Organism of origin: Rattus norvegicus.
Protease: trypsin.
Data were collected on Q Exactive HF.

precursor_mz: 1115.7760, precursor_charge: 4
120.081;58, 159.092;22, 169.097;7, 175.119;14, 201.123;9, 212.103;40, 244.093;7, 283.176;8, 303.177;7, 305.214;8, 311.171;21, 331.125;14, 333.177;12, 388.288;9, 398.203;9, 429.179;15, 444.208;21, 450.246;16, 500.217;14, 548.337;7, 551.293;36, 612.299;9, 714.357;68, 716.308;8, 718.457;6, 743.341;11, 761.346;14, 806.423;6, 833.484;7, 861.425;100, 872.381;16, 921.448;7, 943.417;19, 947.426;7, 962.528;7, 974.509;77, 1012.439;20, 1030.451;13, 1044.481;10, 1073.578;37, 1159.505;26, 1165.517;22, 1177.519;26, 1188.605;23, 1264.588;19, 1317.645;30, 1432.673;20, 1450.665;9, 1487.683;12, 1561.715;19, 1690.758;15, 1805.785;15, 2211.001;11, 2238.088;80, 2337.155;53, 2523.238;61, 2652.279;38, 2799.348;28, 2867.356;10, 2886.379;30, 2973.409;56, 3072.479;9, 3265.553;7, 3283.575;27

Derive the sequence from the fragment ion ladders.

The precursor at m/z 1115.7760, charge 4+, has a neutral mass of 4459.075 Da.

The y series goes from the C-terminus, and its starting value is water plus a proton (19.018):
y1 175.119: +156.101 = R
y2 303.177: +128.058 = Q
y3 450.246: +147.069 = F
y4 551.293: +101.047 = T
y5 714.357: +163.064 = Y
y6 861.425: +147.068 = F
y7 974.509: +113.084 = L/I
y8 1073.578: +99.069 = V
y9 1188.605: +115.027 = D
y10 1317.645: +129.040 = E
y11 1432.673: +115.028 = D
y12 1561.715: +129.042 = E
y13 1690.758: +129.043 = E
y14 1805.785: +115.027 = D
y15 2238.088: +432.303 = K(+304.21)
y16 2337.155: +99.067 = V
y17 2523.238: +186.083 = W
y18 2652.279: +129.041 = E
y19 2799.348: +147.069 = F
y20 2886.379: +87.031 = S
y21 2973.409: +87.030 = S
y22 3072.479: +99.070 = V
y24 3283.575: +211.096 = a gap, perhaps N + P
Spacing between the final y ion and MH+: 1176.51 = a gap (residues unknown)

Reading from the N-terminal end, the b series starts at a proton (1.007):
b2 201.123: +200.116 = a gap, perhaps L/I + S, or T + V
b4 444.208: +243.085 = a gap, perhaps D + Q, or E + N, or G + W
b6 612.299: +168.091 = a gap, perhaps A + P
b7 743.341: +131.042 = M
b8 872.381: +129.040 = E
b9 943.417: +71.036 = A
b10 1030.451: +87.034 = S
b11 1177.519: +147.068 = F
b? 1487.683: +310.164 = a gap (residues unknown)

Reading, N- to C-terminus: [200.116][243.085][168.091]MEASF[211.096]VSSFEWVK(tmtpro)DEEDEDVLFYTFQR (unresolved stretches are given as masses). L is written for L/I.

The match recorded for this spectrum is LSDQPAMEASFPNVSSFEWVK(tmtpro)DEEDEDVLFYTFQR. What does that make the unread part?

LS weighs 200.116, for the gap of 200.116.
DQ weighs 243.086, for the gap of 243.085.
PA weighs 168.090, for the gap of 168.091.
PN weighs 211.096, for the gap of 211.096.
Peptide mass: 4459.080 Da (calculated).

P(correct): 0.99
Fragment matches: imm F at 120.081; imm W at 159.092; int(PA) at 169.097; y1 at 175.119; b2 at 201.123; int(PN) at 212.103; int(DQ) at 244.093; y2 at 303.177; whole tag at 305.214; int(PNV) at 311.171; int(SDQ) at 331.125; int(PNVS) at 398.203; int(PAME) at 429.179; b4 at 444.208; y3 at 450.246; int(PAMEA) at 500.217; int(K(tmtpro)D) at 548.337; y4 at 551.293; b6 at 612.299; y5 at 714.357; int(WVK(tmtpro)) at 718.457; b7 at 743.341; int(K(tmtpro)DEE) at 806.423; int(WVK(tmtpro)D) at 833.484; y6 at 861.425; b8 at 872.381; b9 at 943.417; y7 at 974.509; b10-H2O at 1012.439; b10 at 1030.451; y8 at 1073.578; b11-H2O at 1159.505; b11 at 1177.519; y9 at 1188.605; y10 at 1317.645; y11 at 1432.673; b14 at 1487.683; y12 at 1561.715; y13 at 1690.758; y14 at 1805.785; y15 at 2238.088; y16 at 2337.155; y17 at 2523.238; y18 at 2652.279; y19 at 2799.348; y20 at 2886.379; y21 at 2973.409; y22 at 3072.479; y24-H2O at 3265.553; y24 at 3283.575